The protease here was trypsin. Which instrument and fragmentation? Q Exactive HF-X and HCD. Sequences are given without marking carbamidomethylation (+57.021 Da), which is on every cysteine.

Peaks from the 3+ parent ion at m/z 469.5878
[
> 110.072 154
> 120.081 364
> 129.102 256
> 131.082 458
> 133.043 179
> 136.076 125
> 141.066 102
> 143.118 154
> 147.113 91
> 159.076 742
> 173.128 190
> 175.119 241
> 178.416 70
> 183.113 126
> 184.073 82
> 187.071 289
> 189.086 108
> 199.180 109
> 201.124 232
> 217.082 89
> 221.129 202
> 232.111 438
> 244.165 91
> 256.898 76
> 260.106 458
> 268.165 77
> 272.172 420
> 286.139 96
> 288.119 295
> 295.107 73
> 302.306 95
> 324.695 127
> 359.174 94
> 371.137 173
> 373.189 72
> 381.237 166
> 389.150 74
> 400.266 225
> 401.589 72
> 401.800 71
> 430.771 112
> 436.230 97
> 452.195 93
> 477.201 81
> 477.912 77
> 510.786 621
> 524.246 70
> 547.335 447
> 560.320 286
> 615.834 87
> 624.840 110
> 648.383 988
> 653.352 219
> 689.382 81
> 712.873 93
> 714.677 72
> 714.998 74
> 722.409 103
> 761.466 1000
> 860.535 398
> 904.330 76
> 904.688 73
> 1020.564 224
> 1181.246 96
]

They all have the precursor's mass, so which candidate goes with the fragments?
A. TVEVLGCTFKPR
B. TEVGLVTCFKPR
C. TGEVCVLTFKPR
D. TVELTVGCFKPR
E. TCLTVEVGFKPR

The answer is C. The matched b and y ions number 8 for A, 7 for B, 17 for C, 6 for D and 5 for E.

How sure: secure, 99%
Ions assigned: immonium F = 120.081; a2 = 131.082; immonium C(cam) = 133.043; b2-H2O = 141.066; b2 = 159.076; y1 = 175.119; int(GE) = 187.071; int(VC-CO) = 232.111; int(VC) = 260.106; y2 = 272.172; int(GEV) = 286.139; b3 = 288.119; y5++ = 324.695; int(VCV) = 359.174; int(EVC-H2O) = 371.137; int(CVL) = 373.189; y6++ = 381.237; int(EVC) = 389.150; y3 = 400.266; y7++ = 430.771; y8++ = 510.786; y4 = 547.335; y9++ = 560.320; y10-H2O++ = 615.834; y10++ = 624.840; y5 = 648.383; y11++ = 653.352; y6 = 761.466; y7 = 860.535; y8 = 1020.564